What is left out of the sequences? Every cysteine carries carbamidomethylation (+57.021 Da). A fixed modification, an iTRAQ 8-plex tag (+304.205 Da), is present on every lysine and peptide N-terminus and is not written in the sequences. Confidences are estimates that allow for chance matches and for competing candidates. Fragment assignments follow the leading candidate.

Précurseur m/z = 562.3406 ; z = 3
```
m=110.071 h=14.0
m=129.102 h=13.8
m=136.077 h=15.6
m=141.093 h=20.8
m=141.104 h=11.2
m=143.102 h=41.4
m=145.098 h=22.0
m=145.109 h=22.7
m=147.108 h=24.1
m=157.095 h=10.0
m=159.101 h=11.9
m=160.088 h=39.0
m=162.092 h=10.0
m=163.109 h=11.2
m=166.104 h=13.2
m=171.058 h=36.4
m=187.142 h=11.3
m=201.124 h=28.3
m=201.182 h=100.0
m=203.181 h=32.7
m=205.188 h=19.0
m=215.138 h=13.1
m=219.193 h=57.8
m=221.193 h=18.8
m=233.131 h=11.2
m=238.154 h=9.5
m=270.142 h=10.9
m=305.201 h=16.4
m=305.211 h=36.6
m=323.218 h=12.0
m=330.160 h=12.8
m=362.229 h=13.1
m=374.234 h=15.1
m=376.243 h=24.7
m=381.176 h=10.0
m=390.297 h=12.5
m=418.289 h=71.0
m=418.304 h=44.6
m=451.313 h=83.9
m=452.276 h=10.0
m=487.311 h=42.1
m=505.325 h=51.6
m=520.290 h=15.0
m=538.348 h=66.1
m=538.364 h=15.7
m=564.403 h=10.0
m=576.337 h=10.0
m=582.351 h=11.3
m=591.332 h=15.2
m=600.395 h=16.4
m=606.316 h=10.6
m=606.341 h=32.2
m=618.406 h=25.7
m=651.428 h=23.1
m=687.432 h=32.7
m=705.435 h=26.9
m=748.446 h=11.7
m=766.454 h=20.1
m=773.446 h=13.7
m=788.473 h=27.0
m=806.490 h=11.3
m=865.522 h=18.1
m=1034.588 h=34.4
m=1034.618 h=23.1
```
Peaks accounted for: 451.31 y1, 538.35 y2, 651.43 y3, 766.45 y4, 418.29 b1, 505.33 b2, 618.41 b3, 705.44 b4, 806.49 b5, 1034.59 b7, 748.45 y4-H2O, 582.35 y8-NH3^2, 487.31 b2-H2O, 600.40 b3-H2O, 687.43 b4-H2O, 788.47 b5-H2O, 390.30 a1, 330.16 int. TLD, 305.21 cleaved tag
Candidate sequences:
1. ISLSTLDLSK | 90%
PTMs: only the fixed ones | Molecular formula: C61[13C]14H133N17[15N]2O23 | Theoretical neutral mass: 1684.0232 Da | Cleavages seen: 9 of 9 | Source protein: Ubiquinone biosynthesis protein COQ4 homolog, mitochondrial (Coq4, Q8BGB8) | Taxon: Mus musculus | Measured neutral mass: 1684.000 Da | Order not fixed by the main ion series: none

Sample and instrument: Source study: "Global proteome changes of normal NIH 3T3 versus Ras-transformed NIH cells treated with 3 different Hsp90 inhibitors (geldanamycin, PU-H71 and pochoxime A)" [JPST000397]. The biological source of the sample is Mus musculus. Conditions of this sample: material: cultured fibroblast cells; time: 24 h treatment; medium: DMEM with 10% fetal bovine serum; mixed in run: normal NIH-3T3 and Ras-transformed NIH-3T3 cells treated with vehicle (DMSO), geldanamycin, PU-H71 or pochoxime A. Digestion was done with trypsin. The data come from TripleTOF 5600.